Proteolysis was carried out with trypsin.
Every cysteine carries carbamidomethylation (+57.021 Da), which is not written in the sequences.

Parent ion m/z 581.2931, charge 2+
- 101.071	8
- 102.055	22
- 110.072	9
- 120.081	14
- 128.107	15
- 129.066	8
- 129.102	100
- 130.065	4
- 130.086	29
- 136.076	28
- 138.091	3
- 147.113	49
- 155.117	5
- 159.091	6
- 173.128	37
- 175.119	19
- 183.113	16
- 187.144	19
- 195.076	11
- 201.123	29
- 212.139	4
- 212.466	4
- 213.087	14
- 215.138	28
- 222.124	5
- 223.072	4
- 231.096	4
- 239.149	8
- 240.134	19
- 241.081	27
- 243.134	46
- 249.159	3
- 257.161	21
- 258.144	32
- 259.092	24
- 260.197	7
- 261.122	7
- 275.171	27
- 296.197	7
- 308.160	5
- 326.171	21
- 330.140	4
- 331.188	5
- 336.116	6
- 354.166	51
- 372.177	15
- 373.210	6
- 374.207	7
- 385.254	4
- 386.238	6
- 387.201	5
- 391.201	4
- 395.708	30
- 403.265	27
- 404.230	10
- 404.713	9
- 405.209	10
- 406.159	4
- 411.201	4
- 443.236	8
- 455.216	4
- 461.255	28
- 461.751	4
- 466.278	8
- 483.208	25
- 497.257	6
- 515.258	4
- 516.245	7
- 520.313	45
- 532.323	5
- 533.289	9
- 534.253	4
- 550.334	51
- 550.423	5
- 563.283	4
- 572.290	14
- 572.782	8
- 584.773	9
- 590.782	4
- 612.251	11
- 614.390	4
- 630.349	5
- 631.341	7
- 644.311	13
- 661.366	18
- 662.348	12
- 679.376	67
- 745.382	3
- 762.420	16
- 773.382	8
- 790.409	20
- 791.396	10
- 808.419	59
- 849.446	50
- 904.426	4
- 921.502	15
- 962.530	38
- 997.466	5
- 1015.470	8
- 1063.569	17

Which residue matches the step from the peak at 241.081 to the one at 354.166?
A difference of 113.085 is observed; it matches leucine or isoleucine (L/I), residue mass 113.084.

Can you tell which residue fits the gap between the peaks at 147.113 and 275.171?
The gap is 128.058, which matches glutamine (Q), residue mass 128.059.

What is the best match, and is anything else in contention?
{"(pyro)-QELEEFKQK": "99%"}

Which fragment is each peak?
101.071	immonium Q
102.055	immonium E
120.081	immonium F
129.102	y1-H2O
130.086	y1-NH3
147.113	y1
213.087	a2
215.138	int EL-CO
223.072	b2-H2O
231.096	int EE-CO
241.081	b2
243.134	int EL
257.161	y2-H2O
258.144	y2-NH3
259.092	int EE
275.171	y2
326.171	a3
331.188	y5-H2O^2
354.166	b3
372.177	int ELE
385.254	y3-H2O
386.238	y3-NH3
395.708	y6-H2O^2
403.265	y3
404.230	int FKQ
404.713	y6^2
406.159	int EEF
455.216	a4
461.255	y7^2
483.208	b4
532.323	y4-H2O
534.253	int EEFK
550.334	y4
572.290	prec-H2O^2
572.782	prec-NH3^2
612.251	b5
661.366	y5-H2O
662.348	y5-NH3
679.376	y5
790.409	y6-H2O
791.396	y6-NH3
808.419	y6
921.502	y7
997.466	b8-H2O
1015.470	b8
Probably co-isolated: VTLSNQPYIK/2 at m/z 581.83, with b2 201.123, y2 260.197, y4 520.313, y7 849.446, y8 962.530, y9 1063.569